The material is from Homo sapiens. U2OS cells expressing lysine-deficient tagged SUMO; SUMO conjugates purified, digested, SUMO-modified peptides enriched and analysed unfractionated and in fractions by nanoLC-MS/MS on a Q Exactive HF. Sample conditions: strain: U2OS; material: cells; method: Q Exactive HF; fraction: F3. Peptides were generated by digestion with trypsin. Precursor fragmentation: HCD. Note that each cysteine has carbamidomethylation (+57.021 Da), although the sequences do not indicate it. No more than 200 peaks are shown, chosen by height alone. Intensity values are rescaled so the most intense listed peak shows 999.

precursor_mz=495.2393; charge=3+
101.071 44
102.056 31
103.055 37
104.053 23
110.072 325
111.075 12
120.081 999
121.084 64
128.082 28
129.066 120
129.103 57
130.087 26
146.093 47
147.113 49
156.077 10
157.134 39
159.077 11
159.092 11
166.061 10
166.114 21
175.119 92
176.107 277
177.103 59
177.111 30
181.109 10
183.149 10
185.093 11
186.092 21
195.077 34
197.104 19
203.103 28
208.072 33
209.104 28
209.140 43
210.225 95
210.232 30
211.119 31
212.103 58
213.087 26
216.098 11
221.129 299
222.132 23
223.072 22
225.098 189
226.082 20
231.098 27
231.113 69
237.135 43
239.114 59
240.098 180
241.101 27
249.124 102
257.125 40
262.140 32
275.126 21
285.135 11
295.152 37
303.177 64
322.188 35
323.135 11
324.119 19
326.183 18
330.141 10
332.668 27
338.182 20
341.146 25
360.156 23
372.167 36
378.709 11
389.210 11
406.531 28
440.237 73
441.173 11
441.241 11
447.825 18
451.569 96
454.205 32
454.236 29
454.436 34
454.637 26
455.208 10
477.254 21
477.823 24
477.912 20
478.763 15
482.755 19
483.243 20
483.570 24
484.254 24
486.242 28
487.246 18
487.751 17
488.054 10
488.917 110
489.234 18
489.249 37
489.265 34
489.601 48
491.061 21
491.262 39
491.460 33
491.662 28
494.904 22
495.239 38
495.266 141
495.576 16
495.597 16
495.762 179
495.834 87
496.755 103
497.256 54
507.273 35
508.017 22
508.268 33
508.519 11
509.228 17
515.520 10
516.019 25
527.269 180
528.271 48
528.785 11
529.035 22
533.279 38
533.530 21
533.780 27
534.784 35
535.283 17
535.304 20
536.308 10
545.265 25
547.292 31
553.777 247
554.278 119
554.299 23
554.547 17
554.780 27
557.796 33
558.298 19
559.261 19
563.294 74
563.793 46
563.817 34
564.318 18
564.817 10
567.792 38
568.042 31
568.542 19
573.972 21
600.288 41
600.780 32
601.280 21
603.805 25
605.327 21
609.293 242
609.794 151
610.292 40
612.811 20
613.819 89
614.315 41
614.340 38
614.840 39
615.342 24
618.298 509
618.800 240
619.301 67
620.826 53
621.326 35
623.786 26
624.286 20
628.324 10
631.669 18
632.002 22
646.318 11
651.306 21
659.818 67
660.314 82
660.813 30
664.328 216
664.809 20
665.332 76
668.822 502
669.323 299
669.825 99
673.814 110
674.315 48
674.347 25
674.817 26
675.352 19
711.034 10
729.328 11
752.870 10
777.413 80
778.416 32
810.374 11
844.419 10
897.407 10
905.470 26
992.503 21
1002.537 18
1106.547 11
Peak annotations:
mz,ion
175.119,y_1 +R
303.177,y_2 +Q
440.237,y_3 +H
527.269,y_4 +S
664.328,y_5 +H
332.668,y_5++
777.413,y_6 +L
389.210,y_6++
905.470,y_7 +Q
992.503,y_8 +S
1106.547,y_9 +N
553.777,y_9++
618.298,y_10++ +E
668.822,y_11++ +T
249.124,b_2 +FT
646.318,y_5-H2O
545.265,y_9-NH3++
609.293,y_10-H2O++
659.818,y_11-H2O++
660.314,y_11-NH3++
231.113,b_2-H2O
360.156,b_3-H2O
221.129,a_2
489.234,precursor-H2O+++
495.239,precursor+++
197.104,internal HS-CO
203.103,internal TE-CO
213.087,internal TE-H2O
216.098,internal SQ
225.098,internal HS
231.098,internal TE
330.141,internal NSQ
338.182,internal LHS
101.071,immonium Q
102.056,immonium E
110.072,immonium H
120.081,immonium F
111.075,immonium H isotope
121.084,immonium F isotope
222.132,a_2 isotope
441.241,y_3 isotope
495.576,precursor+++ isotope
528.271,y_4 isotope
554.278,y_9++ isotope
554.780,y_9++ 2nd isotope
609.794,y_10-H2O++ isotope
610.292,y_10-H2O++ 2nd isotope
618.800,y_10++ isotope
619.301,y_10++ 2nd isotope
660.813,y_11-NH3++ isotope
665.332,y_5 isotope
669.323,y_11++ isotope
669.825,y_11++ 2nd isotope
778.416,y_6 isotope
Best match: FTENSQLHSHQR
Certainty: 0.55
Competing matches: FTQ[Deamidated]NSQLHSHQR [0.35]